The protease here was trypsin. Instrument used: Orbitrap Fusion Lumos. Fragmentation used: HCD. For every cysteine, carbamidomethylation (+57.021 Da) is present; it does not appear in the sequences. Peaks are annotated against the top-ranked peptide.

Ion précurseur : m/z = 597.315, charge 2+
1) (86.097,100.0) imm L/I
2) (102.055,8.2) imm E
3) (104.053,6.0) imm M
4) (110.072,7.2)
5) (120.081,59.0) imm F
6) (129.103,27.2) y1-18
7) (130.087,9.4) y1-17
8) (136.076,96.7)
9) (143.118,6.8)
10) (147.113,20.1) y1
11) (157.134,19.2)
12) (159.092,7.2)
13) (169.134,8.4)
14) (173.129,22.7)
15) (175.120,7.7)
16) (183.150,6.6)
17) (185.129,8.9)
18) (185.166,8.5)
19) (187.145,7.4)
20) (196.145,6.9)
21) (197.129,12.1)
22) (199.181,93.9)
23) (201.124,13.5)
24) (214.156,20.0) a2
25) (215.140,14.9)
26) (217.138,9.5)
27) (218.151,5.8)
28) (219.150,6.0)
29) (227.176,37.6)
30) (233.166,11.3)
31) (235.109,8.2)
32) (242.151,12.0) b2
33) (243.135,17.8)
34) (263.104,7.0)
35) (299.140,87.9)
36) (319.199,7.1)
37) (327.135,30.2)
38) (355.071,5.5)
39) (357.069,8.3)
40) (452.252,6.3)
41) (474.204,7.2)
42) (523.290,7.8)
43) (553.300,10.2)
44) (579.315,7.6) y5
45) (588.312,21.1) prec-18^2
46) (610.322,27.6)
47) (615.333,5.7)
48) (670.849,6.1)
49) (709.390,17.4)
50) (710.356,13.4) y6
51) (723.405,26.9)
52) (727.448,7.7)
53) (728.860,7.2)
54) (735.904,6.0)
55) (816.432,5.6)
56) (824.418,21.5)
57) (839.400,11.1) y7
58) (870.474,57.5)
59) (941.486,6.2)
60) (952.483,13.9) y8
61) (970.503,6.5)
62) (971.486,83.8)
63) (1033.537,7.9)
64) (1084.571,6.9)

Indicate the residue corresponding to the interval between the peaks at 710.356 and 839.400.
gap=129.044; residue=glutamate (E); residue mass=129.043

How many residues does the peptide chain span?
Number of residues: 10.

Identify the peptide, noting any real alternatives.
1. QILEMADFVK | 85%
2. QLIEMLGDFK | 10%